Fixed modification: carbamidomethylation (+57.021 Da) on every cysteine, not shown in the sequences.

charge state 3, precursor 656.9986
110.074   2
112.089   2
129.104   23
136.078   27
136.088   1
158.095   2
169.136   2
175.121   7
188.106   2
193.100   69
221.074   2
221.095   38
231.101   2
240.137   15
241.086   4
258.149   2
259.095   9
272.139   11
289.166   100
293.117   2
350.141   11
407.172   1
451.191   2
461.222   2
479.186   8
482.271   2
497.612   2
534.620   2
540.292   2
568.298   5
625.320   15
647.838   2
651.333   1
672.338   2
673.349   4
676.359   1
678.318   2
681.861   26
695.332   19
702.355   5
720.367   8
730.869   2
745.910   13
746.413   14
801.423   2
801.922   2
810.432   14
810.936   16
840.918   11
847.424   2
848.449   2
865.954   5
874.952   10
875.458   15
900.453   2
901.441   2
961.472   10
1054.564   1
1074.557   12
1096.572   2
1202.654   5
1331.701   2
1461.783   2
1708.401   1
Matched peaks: y1 +R (175.121); y2 +N (289.166); y4 +GD (461.222); y6 +PH (695.332); y10^2 (568.298); y11^2 +N (625.320); y12^2 +L (681.861); y13^2 +K (745.910); y14^2 +E (810.432); y15^2 +E (874.952); b2 +GY (221.095); b3 +E (350.141); b4 +E (479.186); b6 +KL (720.367); b15^2 (840.918); y1-NH3 (158.095); y2-NH3 (272.139); y12-NH3^2 (673.349); y14-H2O^2 (801.423); y14-NH3^2 (801.922); y15-H2O^2 (865.954); b6-H2O (702.355); a2 (193.100); a4 (451.191); parent-NH3^3 (651.333); int. EE-CO (231.101); int. EK-H2O (240.137); int. EE-H2O (241.086); int. EK (258.149); int. EE (259.095); int. YE (293.117); int. PHGD (407.172); immonium H (110.074); immonium R-NH3 (112.089); immonium Y (136.078); y13^2 isotope (746.413); y14^2 isotope (810.936); y15^2 isotope (875.458)
Shortlist:
- GYEEKLNGNLRPHGDNR | 99%
Chemical formula: C82H129N29O28; Error: +9.0 ppm; Cleavages seen: 10 of 16; From protein: Transcriptional repressor p66-beta (GATAD2B, Q8WXI9); Precursor neutral mass: 1967.974 Da

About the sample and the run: The analysed material came from Homo sapiens. Protease: trypsin. Precursor fragmentation: HCD.